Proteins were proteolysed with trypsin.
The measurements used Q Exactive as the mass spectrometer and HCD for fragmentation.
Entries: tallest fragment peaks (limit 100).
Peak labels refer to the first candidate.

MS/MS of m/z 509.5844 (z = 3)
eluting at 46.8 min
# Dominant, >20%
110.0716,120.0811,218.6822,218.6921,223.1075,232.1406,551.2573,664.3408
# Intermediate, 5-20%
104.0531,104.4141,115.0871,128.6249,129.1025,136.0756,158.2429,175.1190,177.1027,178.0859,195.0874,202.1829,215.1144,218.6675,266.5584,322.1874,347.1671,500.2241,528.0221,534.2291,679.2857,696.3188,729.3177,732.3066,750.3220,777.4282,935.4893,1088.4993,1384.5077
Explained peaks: 175.12 = y1 +R; 232.14 = y2 +G; 347.17 = y3 +D; 551.26 = y5 +GF; 664.34 = y6 +I; 777.43 = y7 +I; 935.49 = y9 +SA; 679.29 = b6; 750.32 = b7 +A; 215.11 = y2-NH3; 534.23 = y5-NH3; 732.31 = b7-H2O; 223.11 = a2; 195.09 = internal GH; 110.07 = immonium H; 120.08 = immonium F; 136.08 = immonium Y
Top hit: SYFGHSAIIGFDGR 99%
Mods: none
Explained intensity: 62%
Bonds covered: 8 of 13
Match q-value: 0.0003
Precursor neutral mass: 1525.731 Da
Specificity: one end was not made by the enzyme